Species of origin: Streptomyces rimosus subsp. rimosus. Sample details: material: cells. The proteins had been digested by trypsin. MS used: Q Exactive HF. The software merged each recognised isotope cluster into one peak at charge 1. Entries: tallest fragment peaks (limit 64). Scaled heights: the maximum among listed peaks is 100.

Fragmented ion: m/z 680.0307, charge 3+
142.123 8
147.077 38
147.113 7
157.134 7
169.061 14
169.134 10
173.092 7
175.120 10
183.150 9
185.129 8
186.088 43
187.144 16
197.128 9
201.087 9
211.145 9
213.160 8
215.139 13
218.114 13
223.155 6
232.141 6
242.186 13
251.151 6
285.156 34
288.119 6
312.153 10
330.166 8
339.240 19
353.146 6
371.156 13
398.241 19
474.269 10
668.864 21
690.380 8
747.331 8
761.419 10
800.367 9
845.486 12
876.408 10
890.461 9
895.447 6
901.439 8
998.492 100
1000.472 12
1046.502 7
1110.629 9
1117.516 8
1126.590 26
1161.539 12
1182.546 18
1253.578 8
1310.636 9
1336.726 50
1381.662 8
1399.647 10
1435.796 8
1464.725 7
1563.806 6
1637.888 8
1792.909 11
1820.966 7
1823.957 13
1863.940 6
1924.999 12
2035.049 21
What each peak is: {"y1": 175.120, "y2": 232.141, "y4": 474.269, "y9": 901.439, "y10": 998.492, "y11": 1126.590, "y13": 1336.726, "y13^2": 668.864, "y14": 1435.796, "y16": 1637.888, "y18": 1823.957, "y19": 1924.999, "b2": 215.139, "b3": 330.166, "b2-H2O": 197.128, "b3-H2O": 312.153, "a2": 187.144, "internal-TDA": 288.119, "internal-PLK": 339.240}
Candidate: ITDATTVPLKPTGGPDLEGR (prob. 99%)
Calculated monoisotopic mass: 2037.0742 Da
Precursor error: -1.9 ppm
Protein: glycogen phosphorylase (malP, A0ABY3YXX4)
Position in protein: 833-852
Observed mass: 2037.070 Da